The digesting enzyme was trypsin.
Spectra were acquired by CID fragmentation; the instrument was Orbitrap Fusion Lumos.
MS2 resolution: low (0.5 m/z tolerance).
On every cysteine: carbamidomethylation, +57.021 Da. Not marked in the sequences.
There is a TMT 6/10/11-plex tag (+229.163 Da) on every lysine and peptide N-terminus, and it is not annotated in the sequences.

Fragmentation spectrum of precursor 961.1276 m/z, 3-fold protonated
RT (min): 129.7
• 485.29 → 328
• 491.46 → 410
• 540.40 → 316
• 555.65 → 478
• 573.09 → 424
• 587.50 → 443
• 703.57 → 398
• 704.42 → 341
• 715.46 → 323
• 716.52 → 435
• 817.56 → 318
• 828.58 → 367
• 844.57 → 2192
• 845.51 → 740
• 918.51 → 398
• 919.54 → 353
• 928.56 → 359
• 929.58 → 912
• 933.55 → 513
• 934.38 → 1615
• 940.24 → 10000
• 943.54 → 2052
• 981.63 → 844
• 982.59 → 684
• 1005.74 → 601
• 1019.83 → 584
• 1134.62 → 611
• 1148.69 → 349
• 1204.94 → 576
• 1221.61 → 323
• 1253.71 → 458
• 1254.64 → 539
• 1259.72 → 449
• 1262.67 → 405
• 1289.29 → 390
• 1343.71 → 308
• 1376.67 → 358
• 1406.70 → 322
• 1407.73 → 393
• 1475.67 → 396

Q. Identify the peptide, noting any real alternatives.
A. FYYNTSEQNVM(ox)DYHGAEIVSLR (99%)

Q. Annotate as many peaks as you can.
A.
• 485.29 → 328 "unassigned"
• 491.46 → 410 "y9^2+"
• 540.40 → 316 "b2"
• 555.65 → 478 "unassigned"
• 573.09 → 424 "unassigned"
• 587.50 → 443 "y5"
• 703.57 → 398 "b3"
• 704.42 → 341 "unassigned"
• 715.46 → 323 "unassigned"
• 716.52 → 435 "y6"
• 817.56 → 318 "b4"
• 828.58 → 367 "unassigned"
• 844.57 → 2192 "y8"
• 845.51 → 740 "y8 isotope"
• 918.51 → 398 "b5"
• 919.54 → 353 "unassigned"
• 928.56 → 359 "unassigned"
• 929.58 → 912 "unassigned"
• 933.55 → 513 "unassigned"
• 934.38 → 1615 "unassigned"
• 940.24 → 10000 "unassigned"
• 943.54 → 2052 "unassigned"
• 981.63 → 844 "y9"
• 982.59 → 684 "unassigned"
• 1005.74 → 601 "unassigned"
• 1019.83 → 584 "unassigned"
• 1134.62 → 611 "b7"
• 1148.69 → 349 "unassigned"
• 1204.94 → 576 "unassigned"
• 1221.61 → 323 "unassigned"
• 1253.71 → 458 "unassigned"
• 1254.64 → 539 "unassigned"
• 1259.72 → 449 "y11"
• 1262.67 → 405 "b8"
• 1289.29 → 390 "unassigned"
• 1343.71 → 308 "unassigned"
• 1376.67 → 358 "b9"
• 1406.70 → 322 "y12"
• 1407.73 → 393 "unassigned"
• 1475.67 → 396 "b10"

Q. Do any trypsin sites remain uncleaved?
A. No missed cleavages.